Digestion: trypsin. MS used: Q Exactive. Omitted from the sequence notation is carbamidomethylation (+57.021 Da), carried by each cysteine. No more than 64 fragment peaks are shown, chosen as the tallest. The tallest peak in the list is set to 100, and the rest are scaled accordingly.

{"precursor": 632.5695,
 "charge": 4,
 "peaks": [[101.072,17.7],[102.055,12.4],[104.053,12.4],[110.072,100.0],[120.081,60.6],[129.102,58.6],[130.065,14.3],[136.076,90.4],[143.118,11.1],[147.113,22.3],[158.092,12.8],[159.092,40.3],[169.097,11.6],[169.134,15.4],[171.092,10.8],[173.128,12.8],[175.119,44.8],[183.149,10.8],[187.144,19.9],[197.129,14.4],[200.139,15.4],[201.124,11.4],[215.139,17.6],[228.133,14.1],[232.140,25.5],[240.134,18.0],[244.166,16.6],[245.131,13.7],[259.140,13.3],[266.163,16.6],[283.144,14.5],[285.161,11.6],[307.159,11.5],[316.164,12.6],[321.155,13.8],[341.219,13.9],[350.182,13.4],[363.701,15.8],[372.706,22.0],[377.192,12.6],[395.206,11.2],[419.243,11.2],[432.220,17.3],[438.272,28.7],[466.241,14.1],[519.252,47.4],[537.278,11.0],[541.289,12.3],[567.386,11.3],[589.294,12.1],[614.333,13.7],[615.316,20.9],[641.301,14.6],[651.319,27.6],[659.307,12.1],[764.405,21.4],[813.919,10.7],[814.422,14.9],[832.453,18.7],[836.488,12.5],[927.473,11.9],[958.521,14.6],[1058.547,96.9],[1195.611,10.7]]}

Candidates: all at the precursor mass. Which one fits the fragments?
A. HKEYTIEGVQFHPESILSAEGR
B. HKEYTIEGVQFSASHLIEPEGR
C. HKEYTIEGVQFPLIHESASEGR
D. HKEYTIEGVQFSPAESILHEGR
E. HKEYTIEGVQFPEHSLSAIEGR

A, peptide HKEYTIEGVQFHPESILSAEGR. Matched b and y ion counts: 11 for A, 7 for B, 8 for C, 7 for D and 8 for E.

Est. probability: 99%
Peak assignments: 175.119 -> y1, 232.140 -> y2, 432.220 -> y4, 519.252 -> y5, 832.453 -> y8, 1058.547 -> y10, 1195.611 -> y11, 813.919 -> y15++, 266.163 -> b2, 395.206 -> b3, 659.307 -> b5, 158.092 -> y1-NH3, 614.333 -> y6-H2O, 615.316 -> y6-NH3, 589.294 -> y11-H2O++, 377.192 -> b3-H2O, 641.301 -> b5-H2O, 321.155 -> b5-H2O++, 173.128 -> SI-CO internal, 187.144 -> TI-CO internal, 197.129 -> TI-H2O internal, 200.139 -> VQ-CO internal, 201.124 -> SI internal, 215.139 -> TI internal, 228.133 -> VQ internal, 101.072 -> imm Q, 102.055 -> imm E, 110.072 -> imm H, 120.081 -> imm F, 136.076 -> imm Y, 814.422 -> y15++ M+1